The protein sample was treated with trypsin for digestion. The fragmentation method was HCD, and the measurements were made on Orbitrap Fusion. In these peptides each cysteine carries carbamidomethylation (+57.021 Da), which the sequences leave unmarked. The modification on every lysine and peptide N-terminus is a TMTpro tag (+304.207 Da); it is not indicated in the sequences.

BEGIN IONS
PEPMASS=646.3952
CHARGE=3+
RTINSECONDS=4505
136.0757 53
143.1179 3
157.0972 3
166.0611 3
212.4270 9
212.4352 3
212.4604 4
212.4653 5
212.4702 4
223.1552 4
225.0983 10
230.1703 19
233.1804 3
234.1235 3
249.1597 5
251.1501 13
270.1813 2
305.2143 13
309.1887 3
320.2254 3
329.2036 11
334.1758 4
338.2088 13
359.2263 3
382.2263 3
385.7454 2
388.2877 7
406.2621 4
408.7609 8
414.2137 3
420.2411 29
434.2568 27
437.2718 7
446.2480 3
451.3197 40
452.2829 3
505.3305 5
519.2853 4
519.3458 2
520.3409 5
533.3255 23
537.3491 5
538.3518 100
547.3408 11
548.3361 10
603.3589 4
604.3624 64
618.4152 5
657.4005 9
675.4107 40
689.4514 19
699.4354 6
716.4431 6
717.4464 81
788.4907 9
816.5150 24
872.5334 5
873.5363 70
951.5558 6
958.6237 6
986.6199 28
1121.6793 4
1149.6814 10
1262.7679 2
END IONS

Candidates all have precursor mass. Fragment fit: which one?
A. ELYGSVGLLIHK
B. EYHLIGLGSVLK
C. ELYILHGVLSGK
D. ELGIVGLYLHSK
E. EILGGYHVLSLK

Candidate D. b and y ions that find a matching peak: 3 for A, 2 for B, 3 for C, 15 for D and 4 for E.

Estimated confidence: 0.99
Ions assigned: 451.3197 -> y1, 538.3518 -> y2, 675.4107 -> y3, 338.2088 -> y3(2+), 788.4907 -> y4, 951.5558 -> y5, 434.2568 -> b1, 547.3408 -> b2, 604.3624 -> b3, 717.4464 -> b4, 816.5150 -> b5, 873.5363 -> b6, 986.6199 -> b7, 1149.6814 -> b8, 1262.7679 -> b9, 520.3409 -> y2-H2O, 657.4005 -> y3-H2O, 329.2036 -> y3-H2O(2+), 385.7454 -> y4-H2O(2+), 699.4354 -> b4-H2O, 406.2621 -> a1, 519.3458 -> a2, 689.4514 -> a4, 958.6237 -> a7, 157.0972 -> int VG, 223.1552 -> int LH-CO, 225.0983 -> int HS, 251.1501 -> int LH, 270.1813 -> int GIV, 334.1758 -> int GLY, 414.2137 -> int YLH, 136.0757 -> immonium Y, 305.2143 -> intact tag